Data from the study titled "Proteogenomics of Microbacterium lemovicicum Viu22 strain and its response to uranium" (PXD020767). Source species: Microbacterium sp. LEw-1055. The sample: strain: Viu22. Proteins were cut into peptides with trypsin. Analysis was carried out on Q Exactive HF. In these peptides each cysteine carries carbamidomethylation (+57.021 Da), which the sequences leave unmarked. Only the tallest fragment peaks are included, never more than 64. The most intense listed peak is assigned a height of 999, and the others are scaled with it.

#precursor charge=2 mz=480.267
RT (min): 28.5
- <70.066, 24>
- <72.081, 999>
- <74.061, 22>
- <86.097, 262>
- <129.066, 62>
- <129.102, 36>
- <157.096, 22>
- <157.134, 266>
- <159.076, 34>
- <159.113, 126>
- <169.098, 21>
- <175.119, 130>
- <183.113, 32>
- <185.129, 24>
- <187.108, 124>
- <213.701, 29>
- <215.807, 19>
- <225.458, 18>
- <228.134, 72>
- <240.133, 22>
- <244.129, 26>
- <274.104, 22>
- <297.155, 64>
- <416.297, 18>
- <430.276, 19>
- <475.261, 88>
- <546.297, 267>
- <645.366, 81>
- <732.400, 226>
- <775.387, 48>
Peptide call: AGVSVANSVR
Match probability: 0.99
Lower-ranked matches: none found
Chemical formula: C39H70N14O14 | Matched intensity: 73% | Cleavages seen: 6 of 9 | Neutral mass: 958.519 Da
Peak identities:
- <70.066, 24> <n/a>
- <72.081, 999> <Imm-V>
- <74.061, 22> <n/a>
- <86.097, 262> <n/a>
- <129.066, 62> <b2>
- <129.102, 36> <internal GV-CO>
- <157.096, 22> <internal GV>
- <157.134, 266> <n/a>
- <159.076, 34> <n/a>
- <159.113, 126> <internal VS-CO>
- <169.098, 21> <internal VS-H2O>
- <175.119, 130> <y1>
- <183.113, 32> <n/a>
- <185.129, 24> <n/a>
- <187.108, 124> <internal VS>
- <213.701, 29> <n/a>
- <215.807, 19> <n/a>
- <225.458, 18> <n/a>
- <228.134, 72> <b3>
- <240.133, 22> <n/a>
- <244.129, 26> <internal GVS>
- <274.104, 22> <n/a>
- <297.155, 64> <b4-H2O>
- <416.297, 18> <n/a>
- <430.276, 19> <n/a>
- <475.261, 88> <y4>
- <546.297, 267> <y5>
- <645.366, 81> <y6>
- <732.400, 226> <y7>
- <775.387, 48> <n/a>